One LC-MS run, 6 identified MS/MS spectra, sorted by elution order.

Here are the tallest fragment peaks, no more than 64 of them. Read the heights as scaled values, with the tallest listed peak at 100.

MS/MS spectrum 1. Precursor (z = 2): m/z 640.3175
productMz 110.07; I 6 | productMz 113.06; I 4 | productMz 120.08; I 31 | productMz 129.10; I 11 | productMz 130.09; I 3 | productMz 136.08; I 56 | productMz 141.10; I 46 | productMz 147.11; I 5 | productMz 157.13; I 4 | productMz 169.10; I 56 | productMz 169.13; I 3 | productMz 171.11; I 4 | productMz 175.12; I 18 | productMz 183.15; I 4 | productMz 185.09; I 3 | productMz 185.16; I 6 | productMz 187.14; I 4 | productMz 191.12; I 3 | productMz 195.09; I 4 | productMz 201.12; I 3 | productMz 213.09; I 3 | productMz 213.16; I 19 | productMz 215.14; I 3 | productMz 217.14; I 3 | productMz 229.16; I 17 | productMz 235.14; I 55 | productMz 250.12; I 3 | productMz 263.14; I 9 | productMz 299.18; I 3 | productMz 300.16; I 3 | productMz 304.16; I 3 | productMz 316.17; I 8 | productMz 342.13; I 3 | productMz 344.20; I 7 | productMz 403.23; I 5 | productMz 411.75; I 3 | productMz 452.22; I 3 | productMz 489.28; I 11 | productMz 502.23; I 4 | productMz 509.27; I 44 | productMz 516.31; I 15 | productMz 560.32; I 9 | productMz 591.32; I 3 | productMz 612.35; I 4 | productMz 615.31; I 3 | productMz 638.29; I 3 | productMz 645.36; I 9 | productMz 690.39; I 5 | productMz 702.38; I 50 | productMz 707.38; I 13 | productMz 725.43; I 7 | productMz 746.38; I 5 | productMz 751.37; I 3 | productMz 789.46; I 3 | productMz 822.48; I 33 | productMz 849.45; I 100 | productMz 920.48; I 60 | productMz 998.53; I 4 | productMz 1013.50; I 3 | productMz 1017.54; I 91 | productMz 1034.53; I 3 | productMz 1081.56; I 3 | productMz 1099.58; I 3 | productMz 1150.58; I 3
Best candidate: ETEMVVAEMLK
Confidence: very likely, 90%
Chemical formula: C54H94N12O19S2 | Precursor error: +0.4 ppm | Stretches of unproven order: T2-E3, A7-L10
What each peak is:
productMz 110.07; I 6; assignment none | productMz 113.06; I 4; assignment none | productMz 120.08; I 31; assignment none | productMz 129.10; I 11; assignment y1-H2O+ | productMz 130.09; I 3; assignment y1-NH3+ | productMz 136.08; I 56; assignment none | productMz 141.10; I 46; assignment none | productMz 147.11; I 5; assignment y1+ | productMz 157.13; I 4; assignment none | productMz 169.10; I 56; assignment none | productMz 169.13; I 3; assignment none | productMz 171.11; I 4; assignment none | productMz 175.12; I 18; assignment none | productMz 183.15; I 4; assignment none | productMz 185.09; I 3; assignment none | productMz 185.16; I 6; assignment none | productMz 187.14; I 4; assignment none | productMz 191.12; I 3; assignment none | productMz 195.09; I 4; assignment none | productMz 201.12; I 3; assignment none | productMz 213.09; I 3; assignment b2-H2O+ | productMz 213.16; I 19; assignment none | productMz 215.14; I 3; assignment none | productMz 217.14; I 3; assignment none | productMz 229.16; I 17; assignment none | productMz 235.14; I 55; assignment none | productMz 250.12; I 3; assignment none | productMz 263.14; I 9; assignment none | productMz 299.18; I 3; assignment none | productMz 300.16; I 3; assignment none | productMz 304.16; I 3; assignment none | productMz 316.17; I 8; assignment none | productMz 342.13; I 3; assignment b3-H2O+ | productMz 344.20; I 7; assignment none | productMz 403.23; I 5; assignment none | productMz 411.75; I 3; assignment none | productMz 452.22; I 3; assignment none | productMz 489.28; I 11; assignment none | productMz 502.23; I 4; assignment none | productMz 509.27; I 44; assignment none | productMz 516.31; I 15; assignment none | productMz 560.32; I 9; assignment none | productMz 591.32; I 3; assignment y5+ | productMz 612.35; I 4; assignment none | productMz 615.31; I 3; assignment none | productMz 638.29; I 3; assignment none | productMz 645.36; I 9; assignment none | productMz 690.39; I 5; assignment y6+ | productMz 702.38; I 50; assignment none | productMz 707.38; I 13; assignment none | productMz 725.43; I 7; assignment none | productMz 746.38; I 5; assignment none | productMz 751.37; I 3; assignment none | productMz 789.46; I 3; assignment y7+ | productMz 822.48; I 33; assignment none | productMz 849.45; I 100; assignment none | productMz 920.48; I 60; assignment y8+ | productMz 998.53; I 4; assignment none | productMz 1013.50; I 3; assignment none | productMz 1017.54; I 91; assignment none | productMz 1034.53; I 3; assignment none | productMz 1081.56; I 3; assignment none | productMz 1099.58; I 3; assignment none | productMz 1150.58; I 3; assignment y10+
Likely co-fragmented peptide: YVPAFGELVER, charge 2, m/z 640.34; its peaks: y1+ 175.12, b2+ 263.14, y2+ 304.16, y3+ 403.23, y4+ 516.31, y5+ 645.36, y6+ 702.38, y7+ 849.45, y9+ 1017.54

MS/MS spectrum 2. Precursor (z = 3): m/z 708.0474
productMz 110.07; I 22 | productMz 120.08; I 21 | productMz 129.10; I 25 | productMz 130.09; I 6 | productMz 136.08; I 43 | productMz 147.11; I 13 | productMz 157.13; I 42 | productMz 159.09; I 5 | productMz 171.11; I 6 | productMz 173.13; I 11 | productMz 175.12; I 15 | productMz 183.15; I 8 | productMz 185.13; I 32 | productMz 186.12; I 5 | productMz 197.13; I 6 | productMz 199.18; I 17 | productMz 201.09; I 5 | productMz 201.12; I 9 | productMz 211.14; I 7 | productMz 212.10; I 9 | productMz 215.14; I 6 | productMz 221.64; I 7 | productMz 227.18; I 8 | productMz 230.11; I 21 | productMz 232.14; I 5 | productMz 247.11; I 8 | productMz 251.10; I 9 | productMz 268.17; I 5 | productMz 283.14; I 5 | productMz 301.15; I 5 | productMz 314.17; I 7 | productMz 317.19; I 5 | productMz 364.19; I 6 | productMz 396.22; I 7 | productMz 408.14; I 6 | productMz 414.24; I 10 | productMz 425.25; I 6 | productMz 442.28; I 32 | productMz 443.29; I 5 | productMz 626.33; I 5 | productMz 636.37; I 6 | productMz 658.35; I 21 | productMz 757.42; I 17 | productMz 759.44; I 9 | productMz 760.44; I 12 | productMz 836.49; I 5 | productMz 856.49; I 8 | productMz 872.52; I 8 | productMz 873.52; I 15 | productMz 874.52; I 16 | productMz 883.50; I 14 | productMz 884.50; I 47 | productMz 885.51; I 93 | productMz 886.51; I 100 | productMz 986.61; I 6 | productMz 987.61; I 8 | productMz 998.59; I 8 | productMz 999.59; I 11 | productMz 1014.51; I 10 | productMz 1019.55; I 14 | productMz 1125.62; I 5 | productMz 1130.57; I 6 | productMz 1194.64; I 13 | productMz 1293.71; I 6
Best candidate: ALEALTTEVTEQTVFDVKK
Confidence: very likely, 90%
Chemical formula: C94H156N22O33 | Precursor error: -0.1 ppm | Stretches of unproven order: A1-L2, A4-E8, T10-Q12, T13-V14, F15-K18
What each peak is:
productMz 110.07; I 22; assignment none | productMz 120.08; I 21; assignment Imm-F | productMz 129.10; I 25; assignment y1-H2O+ | productMz 130.09; I 6; assignment y1-NH3+ | productMz 136.08; I 43; assignment none | productMz 147.11; I 13; assignment y1+ | productMz 157.13; I 42; assignment a2+ | productMz 159.09; I 5; assignment none | productMz 171.11; I 6; assignment none | productMz 173.13; I 11; assignment none | productMz 175.12; I 15; assignment none | productMz 183.15; I 8; assignment none | productMz 185.13; I 32; assignment b2+ | productMz 186.12; I 5; assignment none | productMz 197.13; I 6; assignment none | productMz 199.18; I 17; assignment none | productMz 201.09; I 5; assignment none | productMz 201.12; I 9; assignment none | productMz 211.14; I 7; assignment none | productMz 212.10; I 9; assignment none | productMz 215.14; I 6; assignment none | productMz 221.64; I 7; assignment none | productMz 227.18; I 8; assignment none | productMz 230.11; I 21; assignment none | productMz 232.14; I 5; assignment none | productMz 247.11; I 8; assignment none | productMz 251.10; I 9; assignment none | productMz 268.17; I 5; assignment none | productMz 283.14; I 5; assignment none | productMz 301.15; I 5; assignment none | productMz 314.17; I 7; assignment b3+ | productMz 317.19; I 5; assignment none | productMz 364.19; I 6; assignment none | productMz 396.22; I 7; assignment none | productMz 408.14; I 6; assignment none | productMz 414.24; I 10; assignment none | productMz 425.25; I 6; assignment none | productMz 442.28; I 32; assignment none | productMz 443.29; I 5; assignment none | productMz 626.33; I 5; assignment none | productMz 636.37; I 6; assignment y5+ | productMz 658.35; I 21; assignment none | productMz 757.42; I 17; assignment none | productMz 759.44; I 9; assignment none | productMz 760.44; I 12; assignment none | productMz 836.49; I 5; assignment y7+ | productMz 856.49; I 8; assignment none | productMz 872.52; I 8; assignment none | productMz 873.52; I 15; assignment none | productMz 874.52; I 16; assignment none | productMz 883.50; I 14; assignment none | productMz 884.50; I 47; assignment none | productMz 885.51; I 93; assignment none | productMz 886.51; I 100; assignment none | productMz 986.61; I 6; assignment none | productMz 987.61; I 8; assignment none | productMz 998.59; I 8; assignment none | productMz 999.59; I 11; assignment none | productMz 1014.51; I 10; assignment none | productMz 1019.55; I 14; assignment none | productMz 1125.62; I 5; assignment none | productMz 1130.57; I 6; assignment none | productMz 1194.64; I 13; assignment y10+ | productMz 1293.71; I 6; assignment y11+

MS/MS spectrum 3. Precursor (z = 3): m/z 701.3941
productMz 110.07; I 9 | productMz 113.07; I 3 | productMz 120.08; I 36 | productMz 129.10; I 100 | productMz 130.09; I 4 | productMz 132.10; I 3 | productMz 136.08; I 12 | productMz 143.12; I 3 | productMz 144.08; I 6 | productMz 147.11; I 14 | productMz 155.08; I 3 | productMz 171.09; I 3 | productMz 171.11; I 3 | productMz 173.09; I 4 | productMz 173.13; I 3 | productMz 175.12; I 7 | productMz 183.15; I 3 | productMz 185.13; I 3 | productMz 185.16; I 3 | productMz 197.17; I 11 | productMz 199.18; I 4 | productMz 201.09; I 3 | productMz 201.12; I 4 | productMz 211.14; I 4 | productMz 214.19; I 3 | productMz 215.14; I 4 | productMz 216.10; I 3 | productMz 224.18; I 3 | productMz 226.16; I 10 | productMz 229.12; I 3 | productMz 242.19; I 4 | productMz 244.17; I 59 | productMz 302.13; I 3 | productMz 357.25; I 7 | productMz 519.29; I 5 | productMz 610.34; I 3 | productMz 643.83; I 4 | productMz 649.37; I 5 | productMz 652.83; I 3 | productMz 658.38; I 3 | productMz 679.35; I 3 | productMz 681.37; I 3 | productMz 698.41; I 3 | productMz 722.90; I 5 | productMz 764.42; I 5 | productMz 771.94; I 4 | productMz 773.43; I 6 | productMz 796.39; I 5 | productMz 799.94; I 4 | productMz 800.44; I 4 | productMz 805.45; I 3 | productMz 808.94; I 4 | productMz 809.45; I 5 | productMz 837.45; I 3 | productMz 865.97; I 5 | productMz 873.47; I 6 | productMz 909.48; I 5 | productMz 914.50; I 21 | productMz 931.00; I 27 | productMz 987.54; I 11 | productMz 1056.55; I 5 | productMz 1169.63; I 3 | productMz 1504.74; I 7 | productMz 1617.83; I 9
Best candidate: KIGALARPDDIFFTAELPK
Confidence: near certain, 99%
Chemical formula: C98H156N24O27 | Precursor error: +1.6 ppm | Stretches of unproven order: G3-D10, I11-F12
What each peak is:
productMz 110.07; I 9; assignment none | productMz 113.07; I 3; assignment none | productMz 120.08; I 36; assignment Imm-F | productMz 129.10; I 100; assignment y1-H2O+ | productMz 130.09; I 4; assignment y1-NH3+ | productMz 132.10; I 3; assignment none | productMz 136.08; I 12; assignment none | productMz 143.12; I 3; assignment int. IG-CO | productMz 144.08; I 6; assignment none | productMz 147.11; I 14; assignment y1+ | productMz 155.08; I 3; assignment int. TA-H2O | productMz 171.09; I 3; assignment none | productMz 171.11; I 3; assignment int. IG | productMz 173.09; I 4; assignment int. TA | productMz 173.13; I 3; assignment none | productMz 175.12; I 7; assignment none | productMz 183.15; I 3; assignment int. LP-CO | productMz 185.13; I 3; assignment int. AL | productMz 185.16; I 3; assignment none | productMz 197.17; I 11; assignment none | productMz 199.18; I 4; assignment none | productMz 201.09; I 3; assignment int. AE | productMz 201.12; I 4; assignment int. DI-CO | productMz 211.14; I 4; assignment int. LP | productMz 214.19; I 3; assignment a2+ | productMz 215.14; I 4; assignment none | productMz 216.10; I 3; assignment none | productMz 224.18; I 3; assignment b2-H2O+ | productMz 226.16; I 10; assignment y2-H2O+ | productMz 229.12; I 3; assignment int. DI | productMz 242.19; I 4; assignment b2+ | productMz 244.17; I 59; assignment y2+ | productMz 302.13; I 3; assignment int. TAE | productMz 357.25; I 7; assignment y3+ | productMz 519.29; I 5; assignment b10++ | productMz 610.34; I 3; assignment none | productMz 643.83; I 4; assignment none | productMz 649.37; I 5; assignment b12++ | productMz 652.83; I 3; assignment none | productMz 658.38; I 3; assignment y6+ | productMz 679.35; I 3; assignment none | productMz 681.37; I 3; assignment none | productMz 698.41; I 3; assignment none | productMz 722.90; I 5; assignment b13++ | productMz 764.42; I 5; assignment b14-H2O++ | productMz 771.94; I 4; assignment none | productMz 773.43; I 6; assignment b14++ | productMz 796.39; I 5; assignment none | productMz 799.94; I 4; assignment b15-H2O++ | productMz 800.44; I 4; assignment b15-H2O++ isotope | productMz 805.45; I 3; assignment y7+ | productMz 808.94; I 4; assignment b15++ | productMz 809.45; I 5; assignment b15++ isotope | productMz 837.45; I 3; assignment none | productMz 865.97; I 5; assignment none | productMz 873.47; I 6; assignment b16++ | productMz 909.48; I 5; assignment none | productMz 914.50; I 21; assignment none | productMz 931.00; I 27; assignment y17++ | productMz 987.54; I 11; assignment y18++ | productMz 1056.55; I 5; assignment none | productMz 1169.63; I 3; assignment none | productMz 1504.74; I 7; assignment none | productMz 1617.83; I 9; assignment none

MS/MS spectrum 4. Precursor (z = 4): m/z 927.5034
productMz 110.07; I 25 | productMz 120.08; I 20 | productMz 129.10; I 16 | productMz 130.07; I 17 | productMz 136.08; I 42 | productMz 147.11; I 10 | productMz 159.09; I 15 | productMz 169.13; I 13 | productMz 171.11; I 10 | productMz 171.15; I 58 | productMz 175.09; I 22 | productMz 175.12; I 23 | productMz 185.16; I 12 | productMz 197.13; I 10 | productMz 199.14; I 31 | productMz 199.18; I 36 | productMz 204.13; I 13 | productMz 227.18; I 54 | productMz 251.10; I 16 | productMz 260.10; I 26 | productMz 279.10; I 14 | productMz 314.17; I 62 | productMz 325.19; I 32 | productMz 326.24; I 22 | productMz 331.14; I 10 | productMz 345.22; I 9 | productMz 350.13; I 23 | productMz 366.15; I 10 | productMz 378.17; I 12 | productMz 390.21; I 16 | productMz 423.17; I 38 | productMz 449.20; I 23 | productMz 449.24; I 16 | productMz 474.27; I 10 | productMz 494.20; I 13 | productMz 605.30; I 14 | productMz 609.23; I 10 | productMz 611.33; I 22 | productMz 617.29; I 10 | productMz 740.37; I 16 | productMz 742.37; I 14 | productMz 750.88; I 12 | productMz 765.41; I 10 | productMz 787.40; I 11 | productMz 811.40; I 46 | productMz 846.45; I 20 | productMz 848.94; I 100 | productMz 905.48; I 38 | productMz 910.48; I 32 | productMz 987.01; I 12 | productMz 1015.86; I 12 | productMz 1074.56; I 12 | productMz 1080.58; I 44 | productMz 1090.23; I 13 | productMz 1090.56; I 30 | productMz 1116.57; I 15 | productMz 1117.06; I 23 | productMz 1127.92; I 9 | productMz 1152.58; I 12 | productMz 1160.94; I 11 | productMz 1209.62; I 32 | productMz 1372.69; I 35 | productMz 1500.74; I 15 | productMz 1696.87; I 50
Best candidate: ILVISHGYFGDRFIPLAQAHGIQVEVLQSQWGK
Confidence: very likely, 90%
Chemical formula: C173H264N46O45 | Precursor error: +1.7 ppm | Stretches of unproven order: S5-V24, E25-V26, L27-Q28, S29-Q30
What each peak is:
productMz 110.07; I 25; assignment Imm-H | productMz 120.08; I 20; assignment Imm-F | productMz 129.10; I 16; assignment y1-H2O+ | productMz 130.07; I 17; assignment none | productMz 136.08; I 42; assignment Imm-Y | productMz 147.11; I 10; assignment y1+ | productMz 159.09; I 15; assignment Imm-W | productMz 169.13; I 13; assignment none | productMz 171.11; I 10; assignment none | productMz 171.15; I 58; assignment none | productMz 175.09; I 22; assignment none | productMz 175.12; I 23; assignment none | productMz 185.16; I 12; assignment none | productMz 197.13; I 10; assignment none | productMz 199.14; I 31; assignment none | productMz 199.18; I 36; assignment a2+ | productMz 204.13; I 13; assignment y2+ | productMz 227.18; I 54; assignment b2+ | productMz 251.10; I 16; assignment none | productMz 260.10; I 26; assignment none | productMz 279.10; I 14; assignment none | productMz 314.17; I 62; assignment none | productMz 325.19; I 32; assignment none | productMz 326.24; I 22; assignment b3+ | productMz 331.14; I 10; assignment none | productMz 345.22; I 9; assignment none | productMz 350.13; I 23; assignment none | productMz 366.15; I 10; assignment none | productMz 378.17; I 12; assignment none | productMz 390.21; I 16; assignment y3+ | productMz 423.17; I 38; assignment none | productMz 449.20; I 23; assignment none | productMz 449.24; I 16; assignment none | productMz 474.27; I 10; assignment none | productMz 494.20; I 13; assignment none | productMz 605.30; I 14; assignment y5+ | productMz 609.23; I 10; assignment none | productMz 611.33; I 22; assignment none | productMz 617.29; I 10; assignment none | productMz 740.37; I 16; assignment none | productMz 742.37; I 14; assignment none | productMz 750.88; I 12; assignment none | productMz 765.41; I 10; assignment none | productMz 787.40; I 11; assignment none | productMz 811.40; I 46; assignment none | productMz 846.45; I 20; assignment y7+ | productMz 848.94; I 100; assignment none | productMz 905.48; I 38; assignment none | productMz 910.48; I 32; assignment none | productMz 987.01; I 12; assignment none | productMz 1015.86; I 12; assignment none | productMz 1074.56; I 12; assignment y9+ | productMz 1080.58; I 44; assignment none | productMz 1090.23; I 13; assignment y29+++ | productMz 1090.56; I 30; assignment y29+++ isotope | productMz 1116.57; I 15; assignment none | productMz 1117.06; I 23; assignment none | productMz 1127.92; I 9; assignment y30+++ | productMz 1152.58; I 12; assignment none | productMz 1160.94; I 11; assignment y31+++ | productMz 1209.62; I 32; assignment none | productMz 1372.69; I 35; assignment none | productMz 1500.74; I 15; assignment none | productMz 1696.87; I 50; assignment none

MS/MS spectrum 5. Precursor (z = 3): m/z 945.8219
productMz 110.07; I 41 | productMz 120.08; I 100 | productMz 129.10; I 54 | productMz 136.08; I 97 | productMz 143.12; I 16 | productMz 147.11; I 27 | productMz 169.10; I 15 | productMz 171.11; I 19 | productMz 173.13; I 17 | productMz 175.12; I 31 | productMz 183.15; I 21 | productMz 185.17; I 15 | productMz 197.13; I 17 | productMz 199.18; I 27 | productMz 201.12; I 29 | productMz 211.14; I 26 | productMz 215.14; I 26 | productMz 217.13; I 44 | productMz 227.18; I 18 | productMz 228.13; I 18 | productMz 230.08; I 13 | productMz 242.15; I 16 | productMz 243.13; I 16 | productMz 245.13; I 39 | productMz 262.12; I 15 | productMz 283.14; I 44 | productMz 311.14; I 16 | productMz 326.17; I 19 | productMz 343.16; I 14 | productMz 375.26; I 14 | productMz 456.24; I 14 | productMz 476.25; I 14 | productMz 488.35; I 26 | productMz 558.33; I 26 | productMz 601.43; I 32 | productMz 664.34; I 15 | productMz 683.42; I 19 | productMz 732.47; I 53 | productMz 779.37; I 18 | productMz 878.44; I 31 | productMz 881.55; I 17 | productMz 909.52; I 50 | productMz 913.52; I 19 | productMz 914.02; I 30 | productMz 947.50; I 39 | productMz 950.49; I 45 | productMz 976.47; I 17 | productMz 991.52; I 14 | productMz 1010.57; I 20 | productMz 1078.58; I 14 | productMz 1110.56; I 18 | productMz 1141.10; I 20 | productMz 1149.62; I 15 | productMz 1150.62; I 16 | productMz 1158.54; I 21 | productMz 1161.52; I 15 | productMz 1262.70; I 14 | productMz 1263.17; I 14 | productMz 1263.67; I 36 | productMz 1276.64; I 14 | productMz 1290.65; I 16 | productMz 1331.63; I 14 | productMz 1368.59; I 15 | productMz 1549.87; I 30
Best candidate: YFPFYGVQFHPESILTPEGPQILR
Confidence: very likely, 90%
Chemical formula: C137H195N31O35 | Precursor error: +0.2 ppm | Stretches of unproven order: Y1-F2, P3-F4, Y5-H10, P11-L15, P17-E18, G19-L23
What each peak is:
productMz 110.07; I 41; assignment Imm-H | productMz 120.08; I 100; assignment Imm-F | productMz 129.10; I 54; assignment none | productMz 136.08; I 97; assignment Imm-Y | productMz 143.12; I 16; assignment none | productMz 147.11; I 27; assignment none | productMz 169.10; I 15; assignment none | productMz 171.11; I 19; assignment none | productMz 173.13; I 17; assignment none | productMz 175.12; I 31; assignment y1+ | productMz 183.15; I 21; assignment none | productMz 185.17; I 15; assignment none | productMz 197.13; I 17; assignment none | productMz 199.18; I 27; assignment none | productMz 201.12; I 29; assignment none | productMz 211.14; I 26; assignment none | productMz 215.14; I 26; assignment none | productMz 217.13; I 44; assignment none | productMz 227.18; I 18; assignment none | productMz 228.13; I 18; assignment none | productMz 230.08; I 13; assignment none | productMz 242.15; I 16; assignment none | productMz 243.13; I 16; assignment none | productMz 245.13; I 39; assignment none | productMz 262.12; I 15; assignment none | productMz 283.14; I 44; assignment a2+ | productMz 311.14; I 16; assignment b2+ | productMz 326.17; I 19; assignment none | productMz 343.16; I 14; assignment none | productMz 375.26; I 14; assignment none | productMz 456.24; I 14; assignment none | productMz 476.25; I 14; assignment none | productMz 488.35; I 26; assignment none | productMz 558.33; I 26; assignment none | productMz 601.43; I 32; assignment none | productMz 664.34; I 15; assignment none | productMz 683.42; I 19; assignment y6+ | productMz 732.47; I 53; assignment none | productMz 779.37; I 18; assignment none | productMz 878.44; I 31; assignment none | productMz 881.55; I 17; assignment none | productMz 909.52; I 50; assignment y8+ | productMz 913.52; I 19; assignment none | productMz 914.02; I 30; assignment none | productMz 947.50; I 39; assignment none | productMz 950.49; I 45; assignment none | productMz 976.47; I 17; assignment none | productMz 991.52; I 14; assignment none | productMz 1010.57; I 20; assignment y9+ | productMz 1078.58; I 14; assignment none | productMz 1110.56; I 18; assignment none | productMz 1141.10; I 20; assignment y20++ | productMz 1149.62; I 15; assignment none | productMz 1150.62; I 16; assignment none | productMz 1158.54; I 21; assignment none | productMz 1161.52; I 15; assignment none | productMz 1262.70; I 14; assignment none | productMz 1263.17; I 14; assignment y22++ | productMz 1263.67; I 36; assignment y22++ isotope | productMz 1276.64; I 14; assignment none | productMz 1290.65; I 16; assignment none | productMz 1331.63; I 14; assignment none | productMz 1368.59; I 15; assignment none | productMz 1549.87; I 30; assignment y14+

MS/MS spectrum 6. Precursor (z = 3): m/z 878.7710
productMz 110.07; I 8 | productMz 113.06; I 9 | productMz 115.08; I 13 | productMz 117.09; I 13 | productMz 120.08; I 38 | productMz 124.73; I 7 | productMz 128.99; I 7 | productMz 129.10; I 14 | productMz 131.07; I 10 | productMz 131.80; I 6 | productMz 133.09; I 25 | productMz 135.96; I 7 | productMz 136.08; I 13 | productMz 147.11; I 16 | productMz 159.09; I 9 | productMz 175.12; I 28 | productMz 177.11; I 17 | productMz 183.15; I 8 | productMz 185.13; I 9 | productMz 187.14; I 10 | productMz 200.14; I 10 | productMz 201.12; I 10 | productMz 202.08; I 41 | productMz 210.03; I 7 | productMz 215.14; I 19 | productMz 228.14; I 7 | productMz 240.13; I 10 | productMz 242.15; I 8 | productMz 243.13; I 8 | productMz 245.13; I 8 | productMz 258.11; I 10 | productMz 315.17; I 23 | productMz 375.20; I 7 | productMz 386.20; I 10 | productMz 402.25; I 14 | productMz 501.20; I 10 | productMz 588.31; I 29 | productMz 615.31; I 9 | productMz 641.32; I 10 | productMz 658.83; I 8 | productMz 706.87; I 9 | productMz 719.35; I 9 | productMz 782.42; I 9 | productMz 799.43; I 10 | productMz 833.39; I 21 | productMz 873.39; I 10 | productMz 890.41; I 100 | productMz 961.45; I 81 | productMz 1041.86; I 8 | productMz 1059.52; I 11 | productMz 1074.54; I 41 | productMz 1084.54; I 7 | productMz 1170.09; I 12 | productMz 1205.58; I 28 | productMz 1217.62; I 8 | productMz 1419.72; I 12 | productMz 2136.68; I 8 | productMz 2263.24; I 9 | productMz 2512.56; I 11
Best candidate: SNIAQTLAEMGVTLMLAGNMGEGAVR
Confidence: near certain, 99%
Chemical formula: C109H188N32O37S3 | Precursor error: -2.4 ppm | Stretches of unproven order: S1-N2, Q5-T6, L7-A8, E9-M10, G11-V12, T13-L14, G21-E22, G23-V25
What each peak is:
productMz 110.07; I 8; assignment none | productMz 113.06; I 9; assignment none | productMz 115.08; I 13; assignment none | productMz 117.09; I 13; assignment none | productMz 120.08; I 38; assignment none | productMz 124.73; I 7; assignment none | productMz 128.99; I 7; assignment none | productMz 129.10; I 14; assignment none | productMz 131.07; I 10; assignment none | productMz 131.80; I 6; assignment none | productMz 133.09; I 25; assignment none | productMz 135.96; I 7; assignment none | productMz 136.08; I 13; assignment none | productMz 147.11; I 16; assignment none | productMz 159.09; I 9; assignment none | productMz 175.12; I 28; assignment y1+ | productMz 177.11; I 17; assignment none | productMz 183.15; I 8; assignment none | productMz 185.13; I 9; assignment int. IA | productMz 187.14; I 10; assignment int. TL-CO | productMz 200.14; I 10; assignment int. NI-CO | productMz 201.12; I 10; assignment int. VT | productMz 202.08; I 41; assignment b2+ | productMz 210.03; I 7; assignment none | productMz 215.14; I 19; assignment int. TL | productMz 228.14; I 7; assignment int. NI | productMz 240.13; I 10; assignment none | productMz 242.15; I 8; assignment int. LAG | productMz 243.13; I 8; assignment none | productMz 245.13; I 8; assignment int. LM | productMz 258.11; I 10; assignment int. EGA | productMz 315.17; I 23; assignment b3+ | productMz 375.20; I 7; assignment none | productMz 386.20; I 10; assignment b4+ | productMz 402.25; I 14; assignment y4+ | productMz 501.20; I 10; assignment none | productMz 588.31; I 29; assignment y6+ | productMz 615.31; I 9; assignment b6+ | productMz 641.32; I 10; assignment none | productMz 658.83; I 8; assignment none | productMz 706.87; I 9; assignment none | productMz 719.35; I 9; assignment y7+ | productMz 782.42; I 9; assignment none | productMz 799.43; I 10; assignment b8+ | productMz 833.39; I 21; assignment y8+ | productMz 873.39; I 10; assignment y9-NH3+ | productMz 890.41; I 100; assignment y9+ | productMz 961.45; I 81; assignment y10+ | productMz 1041.86; I 8; assignment none | productMz 1059.52; I 11; assignment b10+ | productMz 1074.54; I 41; assignment y11+ | productMz 1084.54; I 7; assignment none | productMz 1170.09; I 12; assignment none | productMz 1205.58; I 28; assignment y12+ | productMz 1217.62; I 8; assignment none | productMz 1419.72; I 12; assignment y14+ | productMz 2136.68; I 8; assignment none | productMz 2263.24; I 9; assignment none | productMz 2512.56; I 11; assignment none

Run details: Digestion was done with trypsin. MS/MS on Orbitrap Exploris 480, fragmentation by HCD.